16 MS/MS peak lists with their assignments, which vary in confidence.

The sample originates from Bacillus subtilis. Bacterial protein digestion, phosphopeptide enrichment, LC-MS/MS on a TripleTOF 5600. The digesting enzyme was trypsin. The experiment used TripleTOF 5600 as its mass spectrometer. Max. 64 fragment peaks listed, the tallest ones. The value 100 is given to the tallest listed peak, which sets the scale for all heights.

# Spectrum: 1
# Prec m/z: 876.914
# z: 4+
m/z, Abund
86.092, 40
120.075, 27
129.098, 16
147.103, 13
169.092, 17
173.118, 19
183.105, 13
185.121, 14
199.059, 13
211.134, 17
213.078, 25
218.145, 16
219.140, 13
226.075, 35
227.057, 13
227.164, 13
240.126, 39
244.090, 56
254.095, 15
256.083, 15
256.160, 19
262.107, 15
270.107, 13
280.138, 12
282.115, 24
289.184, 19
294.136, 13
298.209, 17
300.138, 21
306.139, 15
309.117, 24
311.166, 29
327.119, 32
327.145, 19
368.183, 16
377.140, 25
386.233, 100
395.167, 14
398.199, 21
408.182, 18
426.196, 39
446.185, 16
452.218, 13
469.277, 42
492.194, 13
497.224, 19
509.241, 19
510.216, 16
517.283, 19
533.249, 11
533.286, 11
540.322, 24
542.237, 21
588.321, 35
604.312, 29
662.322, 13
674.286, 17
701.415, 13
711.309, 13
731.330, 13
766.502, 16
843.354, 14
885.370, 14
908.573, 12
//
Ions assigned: 244.09 -> b2, 270.11 -> int GDP, 289.18 -> y3, 300.14 -> int AMP, 386.23 -> y4, 426.20 -> b4-H3PO4, 517.28 -> y5, 588.32 -> y6, 701.42 -> y7
Top candidate: ENIS[Phospho]AFGGDPDNVTVFGESAGGM[Oxidation]SIAALLAMPAAK
Probability: 25%
Other candidates: ENISAFGGDPDNVT[Phospho]VFGESAGGM[Oxidation]SIAALLAMPAAK - 15%; ENISAFGGDPDNVTVFGESAGGM[Oxidation]S[Phospho]IAALLAMPAAK - 10%; ENISAFGGDPDNVTVFGES[Phospho]AGGM[Oxidation]SIAALLAMPAAK - 10%
Same sequence; the site is what is uncertain.

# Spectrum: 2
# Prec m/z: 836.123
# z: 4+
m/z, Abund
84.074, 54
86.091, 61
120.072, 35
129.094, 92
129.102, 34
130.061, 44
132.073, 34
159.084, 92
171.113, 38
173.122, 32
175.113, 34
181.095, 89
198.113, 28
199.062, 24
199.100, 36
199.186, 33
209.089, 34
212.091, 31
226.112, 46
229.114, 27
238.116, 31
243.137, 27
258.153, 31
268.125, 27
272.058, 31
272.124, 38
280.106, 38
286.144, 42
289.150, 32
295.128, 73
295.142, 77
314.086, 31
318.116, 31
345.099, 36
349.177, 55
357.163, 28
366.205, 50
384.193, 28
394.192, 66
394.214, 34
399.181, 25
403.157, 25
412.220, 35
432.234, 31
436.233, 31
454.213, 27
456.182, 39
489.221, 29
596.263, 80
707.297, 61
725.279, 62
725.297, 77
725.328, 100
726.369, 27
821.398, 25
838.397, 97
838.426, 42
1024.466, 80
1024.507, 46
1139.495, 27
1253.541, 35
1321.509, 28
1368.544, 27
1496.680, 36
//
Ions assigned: 295.14 -> b4-H2O, 394.21 -> b5-H2O, 412.22 -> b5, 436.23 -> y3, 596.26 -> y4, 707.30 -> y5-H2O, 725.30 -> y5, 838.40 -> y6, 1024.47 -> y7, 1139.50 -> y8, 1253.54 -> y9, 1368.54 -> y10, 1496.68 -> y11
Top candidate: GGPTVWMNKDDAEDTDIKDNDWIEC[Carbamidomethyl]FNR
Probability: 90%
Mods: carbamidomethylation on C25; Matched intensity: 25%; From protein: Nitrate reductase alpha chain (narG, P42175); Stretches of unproven order: G1-V5, W6-I17, F26-R28

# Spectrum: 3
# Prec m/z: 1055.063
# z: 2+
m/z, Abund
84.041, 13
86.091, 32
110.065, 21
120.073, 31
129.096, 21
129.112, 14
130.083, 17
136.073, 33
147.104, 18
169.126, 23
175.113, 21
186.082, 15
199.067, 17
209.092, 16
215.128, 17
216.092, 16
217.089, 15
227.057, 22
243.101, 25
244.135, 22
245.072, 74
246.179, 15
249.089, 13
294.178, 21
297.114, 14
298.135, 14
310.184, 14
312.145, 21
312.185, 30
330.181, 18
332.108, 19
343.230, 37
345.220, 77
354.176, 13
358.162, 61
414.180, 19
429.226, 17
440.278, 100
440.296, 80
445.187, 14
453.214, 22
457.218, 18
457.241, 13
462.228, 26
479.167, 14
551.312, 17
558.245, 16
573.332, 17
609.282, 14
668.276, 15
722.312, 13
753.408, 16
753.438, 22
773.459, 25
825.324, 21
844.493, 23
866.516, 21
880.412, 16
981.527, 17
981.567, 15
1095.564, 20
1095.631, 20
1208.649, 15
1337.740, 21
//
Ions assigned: 245.07 -> b2, 332.11 -> int SDE, 345.22 -> y3, 358.16 -> b3, 573.33 -> y5, 773.46 -> y7, 844.49 -> y8, 981.53 -> y18-H2O++, 981.57 -> y9, 1337.74 -> y12
Top candidate: EDIVISDELNHASIIDGIR
Probability: 90%
Mods: none; Matched intensity: 23%; From protein: 8-amino-7-oxononanoate synthase 1 (kbl, O31777); Stretches of unproven order: E1-D2, V4-D7, E8-N10, S13-I14, I15-D16, G17-R19

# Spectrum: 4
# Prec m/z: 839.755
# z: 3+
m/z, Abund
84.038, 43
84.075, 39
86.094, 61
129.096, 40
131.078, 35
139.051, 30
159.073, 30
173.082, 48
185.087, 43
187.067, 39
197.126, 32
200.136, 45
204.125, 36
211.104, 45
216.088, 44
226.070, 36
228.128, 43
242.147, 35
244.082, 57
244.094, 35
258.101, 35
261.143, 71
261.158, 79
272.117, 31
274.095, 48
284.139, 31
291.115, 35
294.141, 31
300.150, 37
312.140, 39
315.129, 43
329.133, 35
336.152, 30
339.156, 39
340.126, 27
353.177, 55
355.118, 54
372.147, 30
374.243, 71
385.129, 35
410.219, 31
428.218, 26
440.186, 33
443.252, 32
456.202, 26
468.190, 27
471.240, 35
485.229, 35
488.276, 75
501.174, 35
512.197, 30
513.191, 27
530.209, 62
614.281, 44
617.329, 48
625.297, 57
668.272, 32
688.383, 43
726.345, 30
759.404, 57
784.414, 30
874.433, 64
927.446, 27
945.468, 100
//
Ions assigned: 261.16 -> y3, 315.13 -> int ADQ, 374.24 -> y4, 428.22 -> int QIAD, 513.19 -> b5-NH3, 617.33 -> y6, 625.30 -> b6-H2O, 759.40 -> y8, 874.43 -> y9, 945.47 -> y10
Top candidate: SADQQLQVTATTSQIADAAENIGGK
Probability: 90%
Mods: none; Matched intensity: 21%; From protein: Manganese-binding lipoprotein MntA (mntA, O34385); Stretches of unproven order: S1-I15, E20-N21, G23-K25

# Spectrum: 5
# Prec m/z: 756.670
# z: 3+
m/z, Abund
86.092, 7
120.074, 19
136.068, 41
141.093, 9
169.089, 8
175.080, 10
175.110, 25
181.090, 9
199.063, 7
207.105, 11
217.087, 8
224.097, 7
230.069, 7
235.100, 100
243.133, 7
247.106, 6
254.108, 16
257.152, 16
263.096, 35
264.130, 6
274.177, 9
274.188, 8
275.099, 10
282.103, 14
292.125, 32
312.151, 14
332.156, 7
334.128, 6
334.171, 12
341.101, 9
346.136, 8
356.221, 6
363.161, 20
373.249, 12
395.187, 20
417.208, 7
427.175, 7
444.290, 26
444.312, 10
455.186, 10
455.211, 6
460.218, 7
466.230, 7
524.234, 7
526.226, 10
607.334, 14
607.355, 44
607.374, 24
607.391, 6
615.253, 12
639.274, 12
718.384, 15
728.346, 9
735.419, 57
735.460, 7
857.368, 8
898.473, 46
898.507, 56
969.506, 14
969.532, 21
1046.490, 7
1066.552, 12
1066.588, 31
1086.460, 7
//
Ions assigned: 274.19 -> y2, 332.16 -> int PAY, 356.22 -> y3-NH3, 363.16 -> int AYQ, 373.25 -> y3, 444.29 -> y4, 455.19 -> int YQY, 460.22 -> int PAYQ, 526.23 -> int AYQY, 607.36 -> y5, 718.38 -> y6-NH3, 735.42 -> y6, 898.47 -> y7, 969.51 -> y8, 1066.55 -> y9
Top candidate: DFATS[Phospho]ELEDNPAYQYAVVR
Probability: 55%
Other candidates: DFAT[Phospho]SELEDNPAYQYAVVR - 35%
Same sequence; the site is what is uncertain.
From protein: Glucose-6-phosphate isomerase (pgi, P80860)

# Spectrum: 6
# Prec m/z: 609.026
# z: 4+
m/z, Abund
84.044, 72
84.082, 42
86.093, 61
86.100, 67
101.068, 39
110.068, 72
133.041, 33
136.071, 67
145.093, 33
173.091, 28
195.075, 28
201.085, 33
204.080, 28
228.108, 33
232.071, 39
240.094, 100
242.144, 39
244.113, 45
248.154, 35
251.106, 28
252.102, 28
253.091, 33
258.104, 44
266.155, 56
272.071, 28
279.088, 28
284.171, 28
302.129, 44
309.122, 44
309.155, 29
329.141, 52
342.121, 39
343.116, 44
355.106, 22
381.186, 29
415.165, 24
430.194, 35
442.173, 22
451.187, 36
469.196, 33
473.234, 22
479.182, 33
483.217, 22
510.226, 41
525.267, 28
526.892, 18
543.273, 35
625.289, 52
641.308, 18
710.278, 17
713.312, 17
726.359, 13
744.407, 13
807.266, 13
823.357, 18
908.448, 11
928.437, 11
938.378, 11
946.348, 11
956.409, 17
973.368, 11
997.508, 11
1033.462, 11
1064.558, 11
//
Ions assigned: 84.04 -> imm. E-H2O, 86.09 -> imm. L/I, 110.07 -> imm. H, 133.04 -> imm. C(cam), 173.09 -> b2, 284.17 -> y2, 302.13 -> b3, 381.19 -> y3-H2O, 430.19 -> b4, 510.23 -> y4-H2O, 525.27 -> b5-H2O, 543.27 -> b5, 625.29 -> y5, 823.36 -> y7-H2O, 938.38 -> y8-H2O, 956.41 -> y8
Top candidate: TAEQILAEQC[Carbamidomethyl]AVYDESPEDHK
Probability: 90%
Mods: carbamidomethylation on C10; Matched intensity: 29%; From protein: Antilisterial bacteriocin subtilosin biosynthesis protein AlbA (albA, P71011); Stretches of unproven order: T1-A2, L6-Y13, D14-S16, P17-D19, H20-K21

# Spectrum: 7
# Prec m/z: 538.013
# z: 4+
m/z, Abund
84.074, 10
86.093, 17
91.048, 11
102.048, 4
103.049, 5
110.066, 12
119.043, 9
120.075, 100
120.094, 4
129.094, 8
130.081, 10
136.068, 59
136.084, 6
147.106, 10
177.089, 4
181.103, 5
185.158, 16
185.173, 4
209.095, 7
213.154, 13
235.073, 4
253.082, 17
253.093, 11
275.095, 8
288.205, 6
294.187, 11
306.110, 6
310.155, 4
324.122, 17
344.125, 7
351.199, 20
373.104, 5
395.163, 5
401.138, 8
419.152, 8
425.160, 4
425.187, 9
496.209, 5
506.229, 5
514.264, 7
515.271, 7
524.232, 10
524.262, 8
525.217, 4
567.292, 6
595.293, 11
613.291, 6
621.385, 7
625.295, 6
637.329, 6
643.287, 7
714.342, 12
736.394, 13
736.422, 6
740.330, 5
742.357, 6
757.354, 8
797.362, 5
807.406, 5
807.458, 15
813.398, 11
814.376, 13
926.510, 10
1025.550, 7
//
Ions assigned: 294.19 -> y2, 351.20 -> y3, 514.26 -> y4, 625.30 -> y5-H2O, 736.39 -> b7, 740.33 -> y6-NH3, 757.35 -> y6, 797.36 -> y7-NH3, 814.38 -> y7, 1025.55 -> b10
Top candidate: VLVTAHDAFAYFGNEYGFK
Probability: 90%
Mods: none; Matched intensity: 14%; From protein: Manganese-binding lipoprotein MntA (mntA, O34385); Stretches of unproven order: V1-D7, A8-A10, Y11-F12, N14-E15, F18-K19

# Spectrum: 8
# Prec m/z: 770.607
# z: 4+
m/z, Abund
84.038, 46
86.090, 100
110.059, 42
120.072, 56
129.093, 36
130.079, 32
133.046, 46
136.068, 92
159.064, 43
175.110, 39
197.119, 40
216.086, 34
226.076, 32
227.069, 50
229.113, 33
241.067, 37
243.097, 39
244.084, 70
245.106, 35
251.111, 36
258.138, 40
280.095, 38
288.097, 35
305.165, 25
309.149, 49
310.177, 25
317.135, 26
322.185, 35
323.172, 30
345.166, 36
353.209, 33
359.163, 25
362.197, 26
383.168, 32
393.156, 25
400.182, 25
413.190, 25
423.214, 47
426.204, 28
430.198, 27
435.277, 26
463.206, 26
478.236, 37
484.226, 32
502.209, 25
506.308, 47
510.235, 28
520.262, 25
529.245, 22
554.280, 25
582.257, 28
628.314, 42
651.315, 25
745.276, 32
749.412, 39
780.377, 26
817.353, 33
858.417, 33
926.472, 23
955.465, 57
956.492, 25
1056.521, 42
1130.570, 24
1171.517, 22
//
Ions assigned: 305.17 -> y2-NH3, 322.19 -> y2, 435.28 -> y3, 506.31 -> y4, 1171.52 -> y9
Top candidate: DASEEERLVTEINTGTYC[Carbamidomethyl]FDNEALFR
Probability: 60%

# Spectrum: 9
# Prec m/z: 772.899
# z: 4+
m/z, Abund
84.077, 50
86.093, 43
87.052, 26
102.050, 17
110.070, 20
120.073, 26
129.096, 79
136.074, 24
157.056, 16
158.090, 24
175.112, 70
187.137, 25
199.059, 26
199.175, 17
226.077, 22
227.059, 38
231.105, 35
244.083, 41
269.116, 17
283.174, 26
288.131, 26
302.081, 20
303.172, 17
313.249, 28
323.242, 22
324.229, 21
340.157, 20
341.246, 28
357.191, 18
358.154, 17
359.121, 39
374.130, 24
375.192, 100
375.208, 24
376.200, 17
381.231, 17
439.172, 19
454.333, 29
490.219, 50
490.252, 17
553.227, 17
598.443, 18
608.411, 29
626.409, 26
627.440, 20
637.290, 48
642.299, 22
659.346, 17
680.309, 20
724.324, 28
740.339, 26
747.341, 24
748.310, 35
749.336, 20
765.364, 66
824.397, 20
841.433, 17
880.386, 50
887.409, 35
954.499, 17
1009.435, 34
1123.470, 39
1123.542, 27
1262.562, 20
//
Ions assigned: 158.09 -> y1-NH3, 283.17 -> int PGK, 323.24 -> b3-H2O, 324.23 -> b3-NH3, 357.19 -> y3-H2O, 359.12 -> int NED, 375.19 -> y3, 454.33 -> b4, 490.22 -> y4, 553.23 -> y9-H2O++, 608.41 -> b6-H2O, 637.29 -> y5, 747.34 -> y6-H2O, 765.36 -> y6, 880.39 -> y7, 1009.44 -> y8, 1123.47 -> y9
Top candidate: KVILTAPGKNEDVTIVMGVNEDQFDAER
Probability: 90%
Mods: none; Matched intensity: 34%; From protein: Glyceraldehyde-3-phosphate dehydrogenase 2 (gapB, O34425); Stretches of unproven order: K1-L4, T5-V19, A26-R28

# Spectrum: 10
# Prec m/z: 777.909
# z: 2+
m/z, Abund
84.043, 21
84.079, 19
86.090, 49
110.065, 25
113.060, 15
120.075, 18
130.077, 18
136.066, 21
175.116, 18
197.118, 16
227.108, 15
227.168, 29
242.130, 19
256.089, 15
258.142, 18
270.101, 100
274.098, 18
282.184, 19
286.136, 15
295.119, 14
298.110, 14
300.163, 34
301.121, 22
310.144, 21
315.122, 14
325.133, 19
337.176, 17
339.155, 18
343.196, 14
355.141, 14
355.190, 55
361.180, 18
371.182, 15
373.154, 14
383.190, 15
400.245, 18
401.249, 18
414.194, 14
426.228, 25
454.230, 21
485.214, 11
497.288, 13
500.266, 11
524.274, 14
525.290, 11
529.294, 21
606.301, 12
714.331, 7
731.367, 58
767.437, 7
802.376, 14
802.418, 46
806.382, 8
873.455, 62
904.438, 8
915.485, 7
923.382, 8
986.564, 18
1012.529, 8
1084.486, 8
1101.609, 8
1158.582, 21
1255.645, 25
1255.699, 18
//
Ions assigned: 175.12 -> y1, 282.18 -> b3-H2O, 361.18 -> y3, 454.23 -> int PGDIA, 714.33 -> y7-NH3, 731.37 -> y7, 802.42 -> y8, 873.46 -> y9, 1158.58 -> y12, 1255.65 -> y13
Top candidate: LSVPGDIAAAVAEADR
Probability: 90%
Mods: none; Matched intensity: 23%; From protein: Glutamine--fructose-6-phosphate aminotransferase [isomerizing] (glmS, P0CI73); Stretches of unproven order: L1-V3, G5-I7, A10-E13, A14-D15

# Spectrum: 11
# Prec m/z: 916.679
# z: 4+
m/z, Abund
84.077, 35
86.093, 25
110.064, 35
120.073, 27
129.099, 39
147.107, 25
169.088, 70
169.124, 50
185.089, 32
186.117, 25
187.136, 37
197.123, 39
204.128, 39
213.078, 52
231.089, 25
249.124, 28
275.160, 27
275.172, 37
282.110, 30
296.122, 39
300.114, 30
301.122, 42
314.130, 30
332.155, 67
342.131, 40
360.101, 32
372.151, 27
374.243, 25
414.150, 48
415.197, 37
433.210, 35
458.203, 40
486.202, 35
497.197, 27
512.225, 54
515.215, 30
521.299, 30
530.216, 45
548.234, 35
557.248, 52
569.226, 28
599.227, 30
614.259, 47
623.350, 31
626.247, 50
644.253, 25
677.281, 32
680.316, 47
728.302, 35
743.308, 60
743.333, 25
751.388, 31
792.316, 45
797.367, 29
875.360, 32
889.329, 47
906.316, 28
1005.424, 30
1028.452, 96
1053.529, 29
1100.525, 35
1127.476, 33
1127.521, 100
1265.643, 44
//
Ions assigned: 275.17 -> y3, 360.10 -> int DED, 374.24 -> y4, 433.21 -> int PAYT, 486.20 -> b4, 521.30 -> y5, 548.23 -> int PAYTD, 557.25 -> b5, 614.26 -> b6, 644.25 -> int PDSNTE, 677.28 -> int PAYTDE, 743.31 -> b7, 751.39 -> y7, 1028.45 -> b10, 1053.53 -> y10, 1127.52 -> b11
Top candidate: GQYHAGEIDGVPVPAYTDEDNVAPDSNTETFVAGK
Probability: 90%
Mods: none; Matched intensity: 28%; From protein: Glucose-6-phosphate 1-dehydrogenase (zwf, P54547); Stretches of unproven order: G1-H4, I8-G10, P12-D25, S26-T28, E29-T30, A33-K35

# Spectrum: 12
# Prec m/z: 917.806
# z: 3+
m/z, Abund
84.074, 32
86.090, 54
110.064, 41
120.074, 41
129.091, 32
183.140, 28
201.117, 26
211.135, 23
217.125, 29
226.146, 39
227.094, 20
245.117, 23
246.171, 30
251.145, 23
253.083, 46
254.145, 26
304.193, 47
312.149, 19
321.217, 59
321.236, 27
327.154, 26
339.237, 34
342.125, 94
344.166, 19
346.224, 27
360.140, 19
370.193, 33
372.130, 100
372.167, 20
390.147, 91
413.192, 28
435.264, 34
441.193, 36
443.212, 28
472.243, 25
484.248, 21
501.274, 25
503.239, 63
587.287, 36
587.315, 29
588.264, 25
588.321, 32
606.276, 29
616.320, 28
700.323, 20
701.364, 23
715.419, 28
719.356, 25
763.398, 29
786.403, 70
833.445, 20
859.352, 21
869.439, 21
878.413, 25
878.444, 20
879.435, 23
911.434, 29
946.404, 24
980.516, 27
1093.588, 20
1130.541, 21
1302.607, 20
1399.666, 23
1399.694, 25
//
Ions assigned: 390.15 -> b3, 472.24 -> y4-H2O, 503.24 -> b4, 587.32 -> y5, 616.32 -> b5, 763.40 -> b6, 878.41 -> b7
Top candidate: DHHIIFDPFLTGNSLTDIKPEDVK
Probability: 90%
Mods: none; Matched intensity: 14%; From protein: UPF0173 metal-dependent hydrolase YtkL (ytkL, Q795U4); Stretches of unproven order: D1-H3, P8-K19, P20-K24

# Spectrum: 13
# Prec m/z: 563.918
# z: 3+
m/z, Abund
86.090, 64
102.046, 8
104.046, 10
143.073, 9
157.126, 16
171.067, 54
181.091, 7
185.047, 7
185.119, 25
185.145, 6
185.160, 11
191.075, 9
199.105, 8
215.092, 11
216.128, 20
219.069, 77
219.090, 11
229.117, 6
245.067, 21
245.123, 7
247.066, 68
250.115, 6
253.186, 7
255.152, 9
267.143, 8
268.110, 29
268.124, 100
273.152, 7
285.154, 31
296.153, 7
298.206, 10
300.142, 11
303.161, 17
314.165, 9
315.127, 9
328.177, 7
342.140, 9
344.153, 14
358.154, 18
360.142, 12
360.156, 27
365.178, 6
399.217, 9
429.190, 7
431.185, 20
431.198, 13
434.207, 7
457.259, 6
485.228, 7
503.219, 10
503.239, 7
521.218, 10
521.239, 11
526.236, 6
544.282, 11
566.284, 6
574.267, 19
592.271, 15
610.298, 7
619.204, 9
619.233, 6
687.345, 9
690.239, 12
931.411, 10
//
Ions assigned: 303.16 -> y3-H3PO4, 360.16 -> b3, 431.20 -> b4, 434.21 -> y4-H3PO4, 521.24 -> y5-H3PO4, 544.28 -> b5, 592.27 -> y6-H3PO4, 619.20 -> y5
Top candidate: DMLALVDELASMSS[Phospho]K
Probability: 70%
Other candidates: DMLALVDELASMS[Phospho]SK - 20%
Same sequence; the site is what is uncertain.
From protein: NADH dehydrogenase (ahpF, P42974)

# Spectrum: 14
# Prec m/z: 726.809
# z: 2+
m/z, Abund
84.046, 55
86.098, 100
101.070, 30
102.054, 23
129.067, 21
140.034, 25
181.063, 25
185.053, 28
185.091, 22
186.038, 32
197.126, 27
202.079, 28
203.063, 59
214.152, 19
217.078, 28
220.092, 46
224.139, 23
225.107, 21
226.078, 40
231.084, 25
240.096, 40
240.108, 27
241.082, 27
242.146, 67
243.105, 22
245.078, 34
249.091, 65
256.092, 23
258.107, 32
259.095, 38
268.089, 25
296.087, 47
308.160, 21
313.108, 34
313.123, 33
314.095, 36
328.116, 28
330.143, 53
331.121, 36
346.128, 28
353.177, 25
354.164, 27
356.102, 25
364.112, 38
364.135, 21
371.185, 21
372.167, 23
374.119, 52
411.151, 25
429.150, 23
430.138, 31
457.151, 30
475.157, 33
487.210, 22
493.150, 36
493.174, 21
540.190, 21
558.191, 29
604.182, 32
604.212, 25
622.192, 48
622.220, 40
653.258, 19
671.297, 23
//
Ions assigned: 84.05 -> imm. E-H2O, 86.10 -> imm. L/I, 101.07 -> imm. Q, 102.05 -> imm. E, 185.09 -> b2-CH4SO, 202.08 -> y2-H2O, 203.06 -> y2-NH3, 220.09 -> y2, 231.08 -> b2-H2O, 249.09 -> b2, 330.14 -> y3-H2O, 331.12 -> y3-NH3, 364.11 -> b3, 374.12 -> int DEE, 475.16 -> b4-H2O, 604.18 -> b5-H2O, 622.19 -> b5
Top candidate: M[Oxidation]TDEEIEQLQNS
Probability: 90%
Mods: oxidation on M1; Matched intensity: 36%; From protein: UDP-N-acetylglucosamine 1-carboxyvinyltransferase 2 (murAB, P19670); Stretches of unproven order: M1-T2, I6-Q10, N11-S12

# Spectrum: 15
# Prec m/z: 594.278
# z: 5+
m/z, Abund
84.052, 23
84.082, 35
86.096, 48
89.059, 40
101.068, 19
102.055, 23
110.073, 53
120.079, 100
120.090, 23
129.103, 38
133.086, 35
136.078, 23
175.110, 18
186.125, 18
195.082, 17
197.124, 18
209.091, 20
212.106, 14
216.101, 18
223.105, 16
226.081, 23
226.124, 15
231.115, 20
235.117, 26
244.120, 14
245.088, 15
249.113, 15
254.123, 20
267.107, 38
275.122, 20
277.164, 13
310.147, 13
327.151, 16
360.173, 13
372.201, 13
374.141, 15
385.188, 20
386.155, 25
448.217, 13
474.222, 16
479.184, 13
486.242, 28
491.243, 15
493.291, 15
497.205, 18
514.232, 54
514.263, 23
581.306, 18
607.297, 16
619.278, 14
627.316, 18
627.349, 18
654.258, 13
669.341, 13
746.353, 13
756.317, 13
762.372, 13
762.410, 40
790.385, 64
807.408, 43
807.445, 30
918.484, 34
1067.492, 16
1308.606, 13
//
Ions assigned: 84.08 -> imm. K-NH3, 86.10 -> imm. L/I, 102.06 -> imm. E, 110.07 -> imm. H, 120.08 -> imm. F, 136.08 -> b2++, 254.12 -> b2-NH3, 385.19 -> b3, 486.24 -> a4, 491.24 -> y4, 497.21 -> b4-NH3, 514.23 -> b4, 627.32 -> b5, 790.39 -> b6
Top candidate: NRNEIYKNEFVFNEFEHHETENK
Probability: 90%
Mods: none; Matched intensity: 34%; From protein: Uncharacterized protein YddK (yddK, P96648); Stretches of unproven order: N1-R2, K7-E19, T20-K23

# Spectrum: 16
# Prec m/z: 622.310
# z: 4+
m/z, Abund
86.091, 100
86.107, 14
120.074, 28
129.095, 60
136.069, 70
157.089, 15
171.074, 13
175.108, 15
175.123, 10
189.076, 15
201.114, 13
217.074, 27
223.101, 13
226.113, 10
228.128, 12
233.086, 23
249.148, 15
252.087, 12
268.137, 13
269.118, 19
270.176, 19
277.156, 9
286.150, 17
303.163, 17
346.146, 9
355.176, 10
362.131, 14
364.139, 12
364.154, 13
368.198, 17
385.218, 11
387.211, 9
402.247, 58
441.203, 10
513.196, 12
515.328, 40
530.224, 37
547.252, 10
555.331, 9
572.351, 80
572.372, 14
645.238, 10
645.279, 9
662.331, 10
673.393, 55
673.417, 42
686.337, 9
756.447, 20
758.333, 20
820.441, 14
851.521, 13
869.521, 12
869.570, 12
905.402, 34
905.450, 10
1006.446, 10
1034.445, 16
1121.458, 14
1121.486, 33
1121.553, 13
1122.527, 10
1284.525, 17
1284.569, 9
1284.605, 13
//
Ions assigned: 270.18 -> b3, 286.15 -> y2-NH3, 385.22 -> y3-NH3, 402.25 -> y3, 515.33 -> y4, 555.33 -> y5-NH3, 572.35 -> y5, 673.39 -> y6, 820.44 -> y7, 869.52 -> y8-CH4SO
Top candidate: GVIYSEFIDREEDIM[Oxidation]TGIVQR
Probability: 90%
Mods: oxidation on M15; Matched intensity: 24%; From protein: Transcription termination/antitermination protein NusA (nusA, P32727); Stretches of unproven order: G1-I3, Y4-I14, V19-R21